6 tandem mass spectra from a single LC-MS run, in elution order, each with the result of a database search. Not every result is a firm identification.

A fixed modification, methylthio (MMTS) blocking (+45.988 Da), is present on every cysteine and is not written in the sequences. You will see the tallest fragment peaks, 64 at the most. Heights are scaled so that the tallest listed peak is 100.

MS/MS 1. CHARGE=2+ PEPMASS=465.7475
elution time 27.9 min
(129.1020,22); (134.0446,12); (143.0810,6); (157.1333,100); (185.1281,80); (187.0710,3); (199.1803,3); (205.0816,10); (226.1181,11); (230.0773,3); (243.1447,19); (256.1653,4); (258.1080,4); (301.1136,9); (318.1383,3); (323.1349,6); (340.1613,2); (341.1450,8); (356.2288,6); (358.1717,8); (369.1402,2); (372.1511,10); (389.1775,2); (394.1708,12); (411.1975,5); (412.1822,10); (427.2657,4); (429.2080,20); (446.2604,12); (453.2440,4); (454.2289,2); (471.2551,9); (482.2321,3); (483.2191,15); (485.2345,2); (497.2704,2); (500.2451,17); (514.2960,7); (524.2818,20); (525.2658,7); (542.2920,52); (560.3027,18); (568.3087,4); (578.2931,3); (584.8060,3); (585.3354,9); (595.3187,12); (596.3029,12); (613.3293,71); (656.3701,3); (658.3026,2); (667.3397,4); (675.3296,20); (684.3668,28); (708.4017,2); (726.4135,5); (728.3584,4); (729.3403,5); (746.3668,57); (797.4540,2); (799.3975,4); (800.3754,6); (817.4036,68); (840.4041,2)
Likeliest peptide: IAADNKLAD
ID confidence: 99%
PTMs: none
Elemental formula: C39H67N11O15
Matched intensity: 76%
Bond coverage: 8 of 8
Ion assignments: {"y1": 134.04, "y2": 205.08, "y4": 446.26, "y5": 560.30, "y6": 675.33, "y7": 746.37, "y8": 817.40, "b2": 185.13, "b3": 256.17, "b5": 485.23, "b6": 613.33, "b7": 726.41, "b8": 797.45, "y2-H2O": 187.07, "y5-H2O": 542.29, "y6-NH3": 658.30, "y7-H2O": 728.36, "y7-NH3": 729.34, "y8-H2O": 799.40, "y8-NH3": 800.38, "b6-H2O": 595.32, "b6-NH3": 596.30, "b7-H2O": 708.40, "a2": 157.13, "a6": 585.34, "internal-AA": 143.08, "internal-DN": 230.08, "internal-NK": 243.14, "internal-AAD": 258.11, "internal-ADN": 301.11, "internal-NKL": 356.23, "internal-DNK": 358.17, "internal-AADN": 372.15, "internal-NKLA": 427.27, "internal-ADNK": 429.21, "internal-DNKL": 471.26}

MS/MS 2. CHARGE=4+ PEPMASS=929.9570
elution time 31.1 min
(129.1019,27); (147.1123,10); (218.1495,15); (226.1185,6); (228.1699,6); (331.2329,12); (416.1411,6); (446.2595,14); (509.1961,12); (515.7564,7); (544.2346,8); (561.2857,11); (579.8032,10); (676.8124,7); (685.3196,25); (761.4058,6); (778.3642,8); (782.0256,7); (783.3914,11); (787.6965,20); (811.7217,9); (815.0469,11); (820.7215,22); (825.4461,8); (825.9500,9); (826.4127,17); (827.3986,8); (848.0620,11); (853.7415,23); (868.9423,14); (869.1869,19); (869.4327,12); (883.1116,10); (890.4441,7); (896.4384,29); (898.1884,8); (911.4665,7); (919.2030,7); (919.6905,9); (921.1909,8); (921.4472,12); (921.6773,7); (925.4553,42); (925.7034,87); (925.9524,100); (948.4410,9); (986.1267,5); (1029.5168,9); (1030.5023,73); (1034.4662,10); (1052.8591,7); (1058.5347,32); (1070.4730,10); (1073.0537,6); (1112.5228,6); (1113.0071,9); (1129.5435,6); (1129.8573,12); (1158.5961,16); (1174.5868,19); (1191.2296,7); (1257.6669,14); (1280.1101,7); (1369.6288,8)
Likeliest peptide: EDGNKPGKEDGNKPGKEDGN(deam)GVHVVKPGDTVN(deam)DIAK
ID confidence: 95%
PTMs: deamidation on N20 and deamidation on N32
Elemental formula: C155H250N46O60
Matched intensity: 84%
Bond coverage: 20 of 35
Ion assignments: {"y1": 147.11, "y2": 218.15, "y3": 331.23, "y4": 446.26, "y5": 561.29, "y7": 761.41, "y10": 1030.50, "y10++": 515.76, "y11": 1158.60, "y11++": 579.80, "y12": 1257.67, "y16++": 825.45, "y18++": 911.47, "y23++": 1174.59, "y23+++": 783.39, "y26+++": 883.11, "y27+++": 921.45, "y31+++": 1058.53, "y34++++": 868.94, "b4": 416.14, "b5": 544.23, "b8": 826.41, "b10": 1070.47, "b13": 1369.63, "b13++": 685.32, "b18++": 948.44, "b20++": 1034.47, "b22++": 1112.52, "b23+++": 787.70, "b24+++": 820.72, "b25++": 1280.11, "b25+++": 853.74, "b26+++": 896.44, "b29+++": 986.13, "b31+++": 1052.86, "b33+++": 1129.54, "y1-H2O": 129.10, "b13-NH3++": 676.81, "prec-H2O++++": 925.46, "prec-NH3++++": 925.70, "internal-VK": 228.17, "y16++ 13C": 825.95, "y34++++ 13C": 869.19, "y34++++ 13C2": 869.43, "prec-NH3++++ 13C": 925.95}

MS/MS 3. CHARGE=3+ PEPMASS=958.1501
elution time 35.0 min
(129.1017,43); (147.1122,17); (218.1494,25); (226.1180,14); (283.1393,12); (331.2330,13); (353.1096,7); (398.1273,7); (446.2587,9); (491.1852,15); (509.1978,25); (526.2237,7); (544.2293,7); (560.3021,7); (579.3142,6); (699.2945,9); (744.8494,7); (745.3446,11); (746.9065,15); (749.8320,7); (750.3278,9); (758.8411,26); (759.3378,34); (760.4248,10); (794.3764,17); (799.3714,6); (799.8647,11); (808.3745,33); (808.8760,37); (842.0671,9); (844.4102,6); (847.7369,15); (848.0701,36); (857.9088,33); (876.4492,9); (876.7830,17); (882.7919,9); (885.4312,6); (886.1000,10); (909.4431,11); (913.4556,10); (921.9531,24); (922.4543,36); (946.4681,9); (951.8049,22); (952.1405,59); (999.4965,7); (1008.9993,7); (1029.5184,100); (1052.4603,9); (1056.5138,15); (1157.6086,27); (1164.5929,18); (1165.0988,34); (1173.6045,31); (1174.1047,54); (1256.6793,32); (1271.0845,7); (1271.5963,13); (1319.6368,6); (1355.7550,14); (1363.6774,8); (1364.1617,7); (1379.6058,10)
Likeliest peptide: EDGNKPGKEDGN(-nh3)GVHVVKPGDTVNDIAK
ID confidence: 35%
Ion assignments: {"y1": 147.11, "y2": 218.15, "y3": 331.23, "y4": 446.26, "y5": 560.30, "y7": 760.42, "y10": 1029.52, "y11": 1157.61, "y11++": 579.31, "y12": 1256.68, "y13": 1355.76, "y14++": 746.91, "y23++": 1165.10, "y26+++": 876.78, "b5": 544.23, "b15++": 759.34, "b16++": 808.88, "b18++": 922.45, "b20++": 999.50, "b25++": 1271.60, "b27++": 1363.68, "y1-H2O": 129.10, "b4-H2O": 398.13, "b5-H2O": 526.22, "b10-H2O": 1052.46, "b15-H2O++": 750.33, "b16-H2O++": 799.86, "b18-H2O++": 913.46, "b26-NH3++": 1319.64, "prec-H2O+++": 952.14}

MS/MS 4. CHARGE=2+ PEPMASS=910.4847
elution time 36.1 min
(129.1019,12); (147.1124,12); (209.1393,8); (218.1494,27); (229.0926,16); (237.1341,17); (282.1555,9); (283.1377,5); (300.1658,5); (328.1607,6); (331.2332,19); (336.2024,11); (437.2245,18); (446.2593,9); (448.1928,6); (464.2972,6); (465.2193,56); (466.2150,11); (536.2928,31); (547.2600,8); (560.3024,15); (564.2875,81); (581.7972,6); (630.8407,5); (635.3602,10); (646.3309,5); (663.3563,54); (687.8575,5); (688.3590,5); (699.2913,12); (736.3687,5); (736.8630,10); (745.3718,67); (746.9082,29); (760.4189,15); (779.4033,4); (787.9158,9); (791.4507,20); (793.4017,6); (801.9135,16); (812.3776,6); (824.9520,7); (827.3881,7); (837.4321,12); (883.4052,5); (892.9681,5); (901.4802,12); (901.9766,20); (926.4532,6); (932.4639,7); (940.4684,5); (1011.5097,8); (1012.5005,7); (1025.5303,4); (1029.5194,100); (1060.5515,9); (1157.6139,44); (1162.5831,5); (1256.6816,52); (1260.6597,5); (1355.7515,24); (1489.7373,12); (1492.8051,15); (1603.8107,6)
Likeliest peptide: GNGVHVVKPGDTVNDIAK
ID confidence: 99%
PTMs: none
Elemental formula: C78H130N24O26
Matched intensity: 90%
Bond coverage: 14 of 17
Ion assignments: {"y1": 147.11, "y2": 218.15, "y3": 331.23, "y4": 446.26, "y5": 560.30, "y7": 760.42, "y9": 932.46, "y10": 1029.52, "y11": 1157.61, "y12": 1256.68, "y13": 1355.75, "y14": 1492.81, "y14++": 746.91, "y16++": 824.95, "b3": 229.09, "b4": 328.16, "b5": 465.22, "b6": 564.29, "b7": 663.36, "b8": 791.45, "b11": 1060.55, "b13": 1260.66, "b13++": 630.84, "b14++": 687.86, "b15": 1489.74, "b15++": 745.37, "b16++": 801.91, "b17++": 837.43, "y1-H2O": 129.10, "y10-H2O": 1011.51, "y10-NH3": 1012.50, "b5-NH3": 448.19, "b6-NH3": 547.26, "b7-NH3": 646.33, "b15-H2O++": 736.37, "b15-NH3++": 736.86, "b16-NH3++": 793.40, "a4": 300.17, "a5": 437.22, "a6": 536.29, "a7": 635.36, "prec-H2O++": 901.48, "prec-NH3++": 901.98, "internal-VH-CO": 209.14, "internal-VH": 237.13, "internal-VHV": 336.20, "internal-HVVK": 464.30, "b14++ 13C": 688.36}

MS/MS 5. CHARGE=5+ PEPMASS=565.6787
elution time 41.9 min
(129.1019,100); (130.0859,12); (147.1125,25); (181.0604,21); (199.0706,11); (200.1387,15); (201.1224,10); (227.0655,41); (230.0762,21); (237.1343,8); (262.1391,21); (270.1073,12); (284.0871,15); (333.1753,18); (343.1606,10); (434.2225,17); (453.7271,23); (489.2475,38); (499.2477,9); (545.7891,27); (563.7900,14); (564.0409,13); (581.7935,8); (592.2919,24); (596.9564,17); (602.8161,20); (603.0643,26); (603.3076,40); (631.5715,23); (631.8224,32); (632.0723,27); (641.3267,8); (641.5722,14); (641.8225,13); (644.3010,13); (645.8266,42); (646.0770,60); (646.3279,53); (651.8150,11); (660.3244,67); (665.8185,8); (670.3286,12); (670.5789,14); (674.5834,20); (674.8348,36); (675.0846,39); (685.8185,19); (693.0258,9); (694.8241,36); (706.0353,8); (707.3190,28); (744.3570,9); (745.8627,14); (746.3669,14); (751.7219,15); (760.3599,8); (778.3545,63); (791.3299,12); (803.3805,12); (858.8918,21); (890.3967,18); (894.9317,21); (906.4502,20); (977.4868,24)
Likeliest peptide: EDGN(deam)GVHVVKPGDTVNDIAKAN(deam)GTTADK
ID confidence: 80%
Ion assignments: {"y1": 147.11, "y2": 262.14, "y3": 333.18, "y4": 434.22, "y6": 592.29, "y7": 707.32, "y8": 778.35, "y9": 906.45, "y9++": 453.73, "y10": 977.49, "y10++": 489.25, "y11++": 545.79, "y12++": 603.31, "y13++": 660.32, "y18++": 894.93, "y18+++": 596.96, "y1-H2O": 129.10, "y1-NH3": 130.09, "y13-NH3++": 651.82, "b2-H2O": 227.07, "b3-H2O": 284.09, "b8-H2O": 791.33, "b9-H2O": 890.40, "b13-H2O++": 644.30, "b14-H2O++": 694.82, "b15-H2O++": 744.36, "b17-H2O++": 858.89, "internal-AK": 200.14, "internal-TV": 201.12, "internal-ND": 230.08, "internal-VH": 237.13, "internal-PGD": 270.11, "internal-NDI": 343.16}

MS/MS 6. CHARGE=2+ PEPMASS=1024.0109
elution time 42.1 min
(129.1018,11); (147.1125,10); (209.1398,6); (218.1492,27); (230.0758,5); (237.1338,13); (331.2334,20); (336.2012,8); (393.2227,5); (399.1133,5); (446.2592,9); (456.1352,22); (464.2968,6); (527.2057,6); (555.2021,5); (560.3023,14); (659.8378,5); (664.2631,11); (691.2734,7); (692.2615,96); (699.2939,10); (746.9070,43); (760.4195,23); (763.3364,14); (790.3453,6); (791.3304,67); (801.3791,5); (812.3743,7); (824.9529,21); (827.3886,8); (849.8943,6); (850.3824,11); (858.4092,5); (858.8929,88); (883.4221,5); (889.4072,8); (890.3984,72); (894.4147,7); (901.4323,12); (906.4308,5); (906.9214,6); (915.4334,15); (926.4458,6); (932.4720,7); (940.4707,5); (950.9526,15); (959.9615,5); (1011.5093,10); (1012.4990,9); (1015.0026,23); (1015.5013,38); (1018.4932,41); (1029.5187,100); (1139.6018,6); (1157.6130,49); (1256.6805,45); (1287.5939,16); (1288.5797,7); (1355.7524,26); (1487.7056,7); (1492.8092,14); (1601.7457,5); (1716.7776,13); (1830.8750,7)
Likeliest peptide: EDGN(-nh3)GVHVVKPGDTVNDIAK
ID confidence: 65%
Ion assignments: {"y1": 147.11, "y2": 218.15, "y3": 331.23, "y4": 446.26, "y5": 560.30, "y7": 760.42, "y9": 932.47, "y10": 1029.52, "y11": 1157.61, "y12": 1256.68, "y13": 1355.75, "y14": 1492.81, "y14++": 746.91, "y16++": 824.95, "b4": 399.11, "b5": 456.14, "b6": 555.20, "b7": 692.26, "b8": 791.33, "b9": 890.40, "b10": 1018.49, "b13": 1287.59, "b15": 1487.71, "b16": 1601.75, "b16++": 801.38, "b17": 1716.78, "b17++": 858.89, "b18++": 915.43, "b19++": 950.95, "y1-H2O": 129.10, "y10-H2O": 1011.51, "y10-NH3": 1012.50, "y11-H2O": 1139.60, "b17-H2O++": 849.89, "b17-NH3++": 850.38, "b18-H2O++": 906.43, "b18-NH3++": 906.92, "a6": 527.21, "a7": 664.26, "a8": 763.34, "prec-H2O++": 1015.00, "prec-NH3++": 1015.50, "internal-VH-CO": 209.14, "internal-ND": 230.08, "internal-VH": 237.13, "internal-VHV": 336.20, "internal-GVHV": 393.22, "internal-HVVK": 464.30}

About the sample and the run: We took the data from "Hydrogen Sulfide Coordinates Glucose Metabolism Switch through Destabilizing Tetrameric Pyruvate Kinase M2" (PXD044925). Sample species: Homo sapiens. The sample: strain: MDA-MB-231; material: cell lysate; treatment: sodium hydrosulfide (NaHS); dose: 100 nM for 30 min; extract: anti-PKM2 immunoprecipitation. enzyme=trypsin. Frag. method: HCD.